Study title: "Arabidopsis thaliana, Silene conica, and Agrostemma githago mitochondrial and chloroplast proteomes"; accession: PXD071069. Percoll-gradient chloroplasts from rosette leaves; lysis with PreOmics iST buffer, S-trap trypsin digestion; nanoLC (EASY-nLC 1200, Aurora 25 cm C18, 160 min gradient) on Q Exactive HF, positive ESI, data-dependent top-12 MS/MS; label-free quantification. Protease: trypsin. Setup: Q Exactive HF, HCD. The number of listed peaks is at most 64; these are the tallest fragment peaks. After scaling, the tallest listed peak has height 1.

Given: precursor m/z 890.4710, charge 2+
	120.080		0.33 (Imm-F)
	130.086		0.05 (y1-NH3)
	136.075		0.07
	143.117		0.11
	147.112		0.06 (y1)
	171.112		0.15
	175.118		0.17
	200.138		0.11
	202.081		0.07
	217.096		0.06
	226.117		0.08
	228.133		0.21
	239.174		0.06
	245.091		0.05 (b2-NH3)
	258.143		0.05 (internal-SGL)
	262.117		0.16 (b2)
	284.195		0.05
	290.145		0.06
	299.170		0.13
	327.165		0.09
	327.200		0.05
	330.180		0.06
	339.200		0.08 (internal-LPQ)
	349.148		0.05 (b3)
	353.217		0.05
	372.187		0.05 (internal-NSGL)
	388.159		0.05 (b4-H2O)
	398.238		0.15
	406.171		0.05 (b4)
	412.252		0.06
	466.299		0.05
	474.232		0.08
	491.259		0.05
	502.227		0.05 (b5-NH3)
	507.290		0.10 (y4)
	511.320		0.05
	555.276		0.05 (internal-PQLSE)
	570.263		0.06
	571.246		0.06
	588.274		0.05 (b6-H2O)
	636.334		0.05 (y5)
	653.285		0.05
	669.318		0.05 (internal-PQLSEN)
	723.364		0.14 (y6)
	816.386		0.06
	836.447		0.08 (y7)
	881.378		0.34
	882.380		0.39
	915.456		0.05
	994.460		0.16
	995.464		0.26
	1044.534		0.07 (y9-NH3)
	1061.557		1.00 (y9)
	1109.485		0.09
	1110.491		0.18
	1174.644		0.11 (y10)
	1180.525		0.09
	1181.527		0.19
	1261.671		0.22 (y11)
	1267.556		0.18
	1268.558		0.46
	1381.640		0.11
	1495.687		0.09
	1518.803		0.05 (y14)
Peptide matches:
* FNSGLSLPQLSENFVK [0.99]
PTMs: none; Precursor error: +4.0 ppm; Backbone bonds with an ion: 11 of 15; From protein: Serine protease SPPA, chloroplastic (SPPA, Q9C9C0); Residues: 144-159; Precursor neutral mass: 1778.927 Da
Looks chimeric with: VAINLSADLPMSFEDR [z=2] - b2 171.112, y1 175.118, b3 284.195, y2 290.145, b4 398.238, b5 511.320, y5 653.285, y7 881.378, y8 994.460, y9 1109.485, y10 1180.525, y11 1267.556